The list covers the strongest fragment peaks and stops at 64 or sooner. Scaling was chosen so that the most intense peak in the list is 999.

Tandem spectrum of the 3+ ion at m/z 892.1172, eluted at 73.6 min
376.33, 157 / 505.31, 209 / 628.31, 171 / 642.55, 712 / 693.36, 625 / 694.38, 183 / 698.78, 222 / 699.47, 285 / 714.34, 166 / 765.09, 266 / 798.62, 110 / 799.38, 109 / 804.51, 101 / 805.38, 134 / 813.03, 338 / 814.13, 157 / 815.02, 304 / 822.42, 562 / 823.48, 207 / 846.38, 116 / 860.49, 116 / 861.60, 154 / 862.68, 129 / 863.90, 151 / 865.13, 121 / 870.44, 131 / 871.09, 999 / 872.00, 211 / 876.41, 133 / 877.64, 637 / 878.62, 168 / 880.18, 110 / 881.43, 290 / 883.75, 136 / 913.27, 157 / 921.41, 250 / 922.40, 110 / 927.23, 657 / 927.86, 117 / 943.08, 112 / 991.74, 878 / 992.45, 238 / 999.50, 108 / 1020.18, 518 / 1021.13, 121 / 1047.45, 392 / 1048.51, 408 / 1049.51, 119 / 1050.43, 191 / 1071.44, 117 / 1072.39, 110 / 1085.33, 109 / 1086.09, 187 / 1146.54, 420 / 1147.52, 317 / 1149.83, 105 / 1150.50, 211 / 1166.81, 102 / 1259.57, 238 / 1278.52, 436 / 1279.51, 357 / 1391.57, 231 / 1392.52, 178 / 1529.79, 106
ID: [+229.1629]-LGEGQFGEVHLC[+125.0477]EVEGMEK[+229.1629]
How sure: 99%
Mods: a TMT 6/10/11-plex tag on the N-terminus, N-ethylmaleimide on C12 and a TMT 6/10/11-plex tag on K19
Error: +4.2 ppm
Intensity explained: 60%
Bond coverage: 13 of 18
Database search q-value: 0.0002
Protein match: Discoidin domain-containing receptor 2 (Ddr2, Q62371)
Measured neutral mass: 2673.330 Da
Order not shown by the fragments: G2-Q5, F6-E8
Peak identities: 991.74 -> b15(2+), 642.55 -> b10(2+), 927.23 -> b14(2+), 877.64 -> b13(2+), 693.36 -> y4, 822.42 -> y5, 1020.18 -> b16(2+), 1278.52 -> y8, 1146.54 -> b9, 1047.45 -> b8, 1279.51 -> y8 iso1, 813.03 -> b12(2+), 1147.52 -> b9 iso1, 765.09 -> y10(2+), 921.41 -> y6, 1391.57 -> y9, 698.78 -> b11(2+), 1150.50 -> b18(2+), 505.31 -> y2, 823.48 -> y5 iso1, 1050.43 -> y7, 694.38 -> y4 iso1, 1392.52 -> y9 iso1, 714.34 -> b5, 376.33 -> y1, 805.38 -> y5-NH3 or y11-H2O(2+), 922.40 -> y6 iso1, 1085.33 -> b17(2+), 1166.81 -> y18(2+)

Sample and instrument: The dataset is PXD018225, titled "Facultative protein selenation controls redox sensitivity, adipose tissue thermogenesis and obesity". The sample is from Mus musculus. Enzyme used for proteolysis: trypsin. The fragmentation method was CID, and the measurements were made on LTQ Orbitrap Velos. Expect fragment mass errors of up to 0.5 m/z.